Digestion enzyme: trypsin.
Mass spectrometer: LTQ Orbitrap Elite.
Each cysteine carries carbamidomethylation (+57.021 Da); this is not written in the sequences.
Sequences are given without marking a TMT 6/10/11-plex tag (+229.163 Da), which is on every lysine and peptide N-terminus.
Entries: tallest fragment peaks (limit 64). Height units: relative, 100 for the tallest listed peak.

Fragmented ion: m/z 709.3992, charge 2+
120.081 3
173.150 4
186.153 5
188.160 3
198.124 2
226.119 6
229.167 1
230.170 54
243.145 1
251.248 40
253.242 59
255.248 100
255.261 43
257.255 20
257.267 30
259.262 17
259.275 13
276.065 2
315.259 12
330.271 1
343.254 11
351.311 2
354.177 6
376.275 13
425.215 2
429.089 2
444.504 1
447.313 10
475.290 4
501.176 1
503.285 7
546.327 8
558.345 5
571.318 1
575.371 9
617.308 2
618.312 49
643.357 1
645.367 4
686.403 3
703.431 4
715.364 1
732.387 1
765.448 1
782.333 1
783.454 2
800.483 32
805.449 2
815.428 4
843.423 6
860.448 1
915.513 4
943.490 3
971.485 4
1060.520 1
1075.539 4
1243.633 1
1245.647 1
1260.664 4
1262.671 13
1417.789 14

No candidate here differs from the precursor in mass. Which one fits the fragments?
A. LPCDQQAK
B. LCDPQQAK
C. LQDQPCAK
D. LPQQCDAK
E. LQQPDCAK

Candidate B.

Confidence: 0.99
Peaks accounted for:
- tag ion, 230.170
- a1, 315.259
- b1, 343.254
- int PQQ, 354.177
- y1, 376.275
- int PQQA, 425.215
- y2, 447.313
- a2, 475.290
- int CDPQ, 501.176
- b2, 503.285
- y3-NH3, 558.345
- y3, 575.371
- b3, 618.312
- y4-NH3, 686.403
- y4, 703.431
- b4, 715.364
- y5-NH3, 783.454
- y5, 800.483
- a5, 815.428
- b5, 843.423
- y6, 915.513
- a6, 943.490
- b6, 971.485
- y7, 1075.539
- precursor, 1417.789